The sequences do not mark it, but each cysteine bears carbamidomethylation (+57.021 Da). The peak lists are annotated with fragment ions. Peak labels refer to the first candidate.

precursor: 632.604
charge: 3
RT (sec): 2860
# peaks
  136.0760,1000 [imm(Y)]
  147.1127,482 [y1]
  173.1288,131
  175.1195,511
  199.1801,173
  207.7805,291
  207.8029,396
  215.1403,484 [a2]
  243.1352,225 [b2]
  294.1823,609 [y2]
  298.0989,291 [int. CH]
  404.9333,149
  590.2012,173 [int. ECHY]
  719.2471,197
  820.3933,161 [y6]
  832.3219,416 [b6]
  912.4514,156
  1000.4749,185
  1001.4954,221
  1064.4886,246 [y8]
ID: IECHYEPM[+15.9949]ESYFFK (confidence 90%)
Molecular formula: C87H118N18O26S2 | Bonds covered: 5 of 13 | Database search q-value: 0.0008 | Organism: Homo sapiens

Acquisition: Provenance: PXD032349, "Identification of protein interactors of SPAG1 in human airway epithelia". The biological material was derived from Homo sapiens. Proteolytic enzyme: trypsin. Fragmentation by HCD; spectra measured on Q Exactive HF.